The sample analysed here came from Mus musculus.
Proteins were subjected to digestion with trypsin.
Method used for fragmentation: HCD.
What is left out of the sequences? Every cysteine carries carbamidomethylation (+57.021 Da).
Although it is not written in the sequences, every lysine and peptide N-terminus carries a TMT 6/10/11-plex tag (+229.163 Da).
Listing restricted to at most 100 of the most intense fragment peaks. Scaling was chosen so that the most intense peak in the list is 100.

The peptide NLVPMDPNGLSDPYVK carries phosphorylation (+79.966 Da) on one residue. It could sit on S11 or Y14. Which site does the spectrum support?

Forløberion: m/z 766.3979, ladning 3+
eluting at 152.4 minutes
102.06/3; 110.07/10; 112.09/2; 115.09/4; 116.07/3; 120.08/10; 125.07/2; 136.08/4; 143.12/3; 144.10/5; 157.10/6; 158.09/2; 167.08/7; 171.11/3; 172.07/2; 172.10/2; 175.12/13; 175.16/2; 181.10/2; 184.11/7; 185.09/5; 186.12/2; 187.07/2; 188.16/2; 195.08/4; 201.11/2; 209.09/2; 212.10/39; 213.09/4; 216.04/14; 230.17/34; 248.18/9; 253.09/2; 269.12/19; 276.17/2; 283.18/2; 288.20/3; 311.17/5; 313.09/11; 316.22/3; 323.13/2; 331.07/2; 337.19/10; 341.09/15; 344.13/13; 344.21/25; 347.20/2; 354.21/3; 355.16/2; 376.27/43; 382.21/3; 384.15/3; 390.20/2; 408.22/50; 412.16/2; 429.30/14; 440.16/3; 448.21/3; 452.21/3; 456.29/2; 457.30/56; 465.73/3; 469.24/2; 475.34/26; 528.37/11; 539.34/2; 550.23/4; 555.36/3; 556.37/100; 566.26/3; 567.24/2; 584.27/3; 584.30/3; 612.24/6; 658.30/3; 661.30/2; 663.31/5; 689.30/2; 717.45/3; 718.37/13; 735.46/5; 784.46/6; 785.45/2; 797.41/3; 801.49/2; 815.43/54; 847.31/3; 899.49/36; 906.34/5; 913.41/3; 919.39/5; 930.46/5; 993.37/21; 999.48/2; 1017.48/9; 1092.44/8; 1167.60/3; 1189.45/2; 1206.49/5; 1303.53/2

The site is Y14, and the peptide is written NLVPMDPNGLSDPY[+79.9663]VK. The site that agrees with y4²⁺ at 408.22, y3 at 718.37 and y4 at 815.43 is Y14 and not S11.

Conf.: near certain, 99%
Annotated peaks: 136.08 = imm. Y, 143.12 = internal-GL-CO, 171.11 = internal-GL, 172.07 = internal-NG, 184.11 = internal-PN-CO, 185.09 = internal-DP-CO, 212.10 = internal-PN, 213.09 = internal-DP, 216.04 = imm. Y(ph), 230.17 = intact tag, 269.12 = internal-PNG, 313.09 = internal-PY[+79.9663]-CO, 316.22 = a1, 341.09 = internal-PY[+79.9663], 344.13 = internal-PMD, 344.21 = b1, 376.27 = y1, 382.21 = internal-PNGL, 384.15 = internal-DPNG, 408.22 = y4²⁺, 429.30 = a2, 440.16 = internal-PY[+79.9663]V, 457.30 = b2, 465.73 = y5²⁺, 469.24 = internal-PNGLS, 475.34 = y2, 528.37 = a3, 539.34 = b3-NH3, 556.37 = b3, 584.27 = internal-PNGLSD, 612.24 = internal-PMDPNG, 718.37 = y3, 784.46 = b5, 797.41 = y4-H2O, 815.43 = y4, 899.49 = b6, 930.46 = y5, 999.48 = y6-H2O, 1017.48 = y6, 1167.60 = b9